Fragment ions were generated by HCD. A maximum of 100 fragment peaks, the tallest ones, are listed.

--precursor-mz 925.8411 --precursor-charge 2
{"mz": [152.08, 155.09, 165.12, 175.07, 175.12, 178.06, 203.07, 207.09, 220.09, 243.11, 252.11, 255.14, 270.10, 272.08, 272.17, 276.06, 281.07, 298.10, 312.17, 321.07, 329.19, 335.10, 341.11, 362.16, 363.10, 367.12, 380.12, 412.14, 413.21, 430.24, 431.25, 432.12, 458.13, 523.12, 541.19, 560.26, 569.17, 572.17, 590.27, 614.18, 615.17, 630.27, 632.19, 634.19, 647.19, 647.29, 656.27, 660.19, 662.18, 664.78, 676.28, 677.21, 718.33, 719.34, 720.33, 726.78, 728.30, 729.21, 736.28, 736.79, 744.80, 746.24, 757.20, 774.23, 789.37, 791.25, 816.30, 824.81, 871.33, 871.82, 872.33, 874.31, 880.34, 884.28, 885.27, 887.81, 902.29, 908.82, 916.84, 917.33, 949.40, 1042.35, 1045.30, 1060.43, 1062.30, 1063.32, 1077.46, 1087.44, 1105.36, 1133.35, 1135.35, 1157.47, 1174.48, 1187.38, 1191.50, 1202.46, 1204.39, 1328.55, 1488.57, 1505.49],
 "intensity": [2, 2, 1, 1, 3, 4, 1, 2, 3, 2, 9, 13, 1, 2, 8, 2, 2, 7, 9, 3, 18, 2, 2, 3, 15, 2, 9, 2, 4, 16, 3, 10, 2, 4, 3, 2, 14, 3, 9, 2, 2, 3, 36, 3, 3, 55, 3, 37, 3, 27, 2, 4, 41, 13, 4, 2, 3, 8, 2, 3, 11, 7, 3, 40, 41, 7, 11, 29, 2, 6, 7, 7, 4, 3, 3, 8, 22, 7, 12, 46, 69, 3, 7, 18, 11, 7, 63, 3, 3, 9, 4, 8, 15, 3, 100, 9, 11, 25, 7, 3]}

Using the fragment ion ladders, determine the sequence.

A neutral mass of 1849.668 Da follows from the precursor at m/z 925.8411 with charge 2+.

y ladder, starting at 19.018 for water plus a proton, read from the C-terminus:
y1 175.12: +156.10 = R
y2 272.17: +97.05 = P
y3 329.19: +57.02 = G
y4 430.24: +101.05 = T
y5 590.27: +160.03 = C(+57.02)
y6 647.29: +57.02 = G
y7 718.33: +71.04 = A
y8 789.37: +71.04 = A
y9 949.40: +160.03 = C(+57.02)
y10 1077.46: +128.06 = Q
y11 1191.50: +114.04 = N
y12 1328.55: +137.05 = H
y13 1488.57: +160.02 = C(+57.02)
How far from the last y ion to MH+? 362.10 = residues left unassigned

Reading from the N-terminal end, the b series starts at a proton (1.007):
b2 203.07: +202.06 = perhaps A + M, or D + S (order unknown)
b3 363.10: +160.03 = C(+57.02)
b4 523.12: +160.02 = C(+57.02)
b5 660.19: +137.07 = H
b6 774.23: +114.04 = N
b7 902.29: +128.06 = Q
b9 1133.35: +231.06 = perhaps A + C(+57.02) (order unknown)
b10 1204.39: +71.04 = A

Together the steps give [202.06 Da]C(+57.02)C(+57.02)HNQC(+57.02)AAGC(+57.02)TGPR, with each open stretch written as its mass.

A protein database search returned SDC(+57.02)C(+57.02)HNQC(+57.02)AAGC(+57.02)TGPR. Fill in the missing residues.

SD weighs 202.059, for the gap of 202.06.
Whole peptide: calculated 1849.671 Da, measured 1849.668.

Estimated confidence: 0.99
Peak assignments:
  175.07 a2
  175.12 y1
  203.07 b2
  243.11 internal-NQ
  252.11 internal-HN
  255.14 y2-17
  270.10 internal-C(+57.02)H-28
  272.17 y2
  276.06 internal-DC(+57.02)
  298.10 internal-C(+57.02)H
  312.17 y3-17
  321.07 internal-C(+57.02)C(+57.02)
  329.19 y3
  335.10 a3
  363.10 b3
  413.21 y4-17
  430.24 y4
  458.13 internal-C(+57.02)C(+57.02)H
  523.12 b4
  572.17 internal-C(+57.02)C(+57.02)HN
  590.27 y5
  630.27 y6-17
  632.19 a5
  647.29 y6
  656.27 y12-17^2
  660.19 b5
  664.78 y12^2
  718.33 y7
  736.28 y13-17^2
  736.79 y13-17^2 isotope
  744.80 y13^2
  746.24 a6
  757.20 b6-17
  774.23 b6
  789.37 y8
  816.30 y14-17^2
  824.81 y14^2
  884.28 b7-18
  885.27 b7-17
  902.29 b7
  916.84 precursor-18^2
  917.33 precursor-17^2
  949.40 y9
  1045.30 b8-17
  1060.43 y10-17
  1077.46 y10
  1105.36 a9
  1133.35 b9
  1174.48 y11-17
  1187.38 b10-17
  1191.50 y11
  1204.39 b10
  1328.55 y12
  1488.57 y13